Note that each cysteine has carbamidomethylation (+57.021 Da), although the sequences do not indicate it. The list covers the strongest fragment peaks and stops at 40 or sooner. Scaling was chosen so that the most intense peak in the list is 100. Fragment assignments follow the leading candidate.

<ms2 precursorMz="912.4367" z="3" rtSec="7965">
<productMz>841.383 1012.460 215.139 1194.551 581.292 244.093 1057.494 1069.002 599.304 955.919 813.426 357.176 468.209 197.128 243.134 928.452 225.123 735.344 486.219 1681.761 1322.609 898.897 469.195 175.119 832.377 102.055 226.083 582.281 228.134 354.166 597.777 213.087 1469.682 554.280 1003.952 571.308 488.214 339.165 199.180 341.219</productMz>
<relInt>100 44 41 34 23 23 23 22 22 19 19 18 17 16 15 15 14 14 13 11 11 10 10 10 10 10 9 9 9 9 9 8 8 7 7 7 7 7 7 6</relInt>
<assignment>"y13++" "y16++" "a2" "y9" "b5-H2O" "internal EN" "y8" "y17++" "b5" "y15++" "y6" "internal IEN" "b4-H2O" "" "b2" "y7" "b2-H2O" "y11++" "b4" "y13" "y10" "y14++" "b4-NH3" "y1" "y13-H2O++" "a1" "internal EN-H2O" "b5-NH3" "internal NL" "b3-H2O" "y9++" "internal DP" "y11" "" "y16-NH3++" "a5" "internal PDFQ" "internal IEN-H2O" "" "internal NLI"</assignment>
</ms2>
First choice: EIENLILNDPDFQHEDYNFLTR (confidence 0.99)
Modifications: none | Molecular formula: C122H179N31O41 | Mass error: +0.3 ppm | Share of listed intensity explained: 96% | Bond coverage: 14 of 21 | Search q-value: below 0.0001 | Precursor neutral mass: 2734.288 Da

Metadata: In terms of species, the sample is from Mus musculus. The sample: genotype: wild type; material: kidney; extract: integral membrane fraction (carbonate-extracted); time: adult. Proteins were proteolysed with trypsin.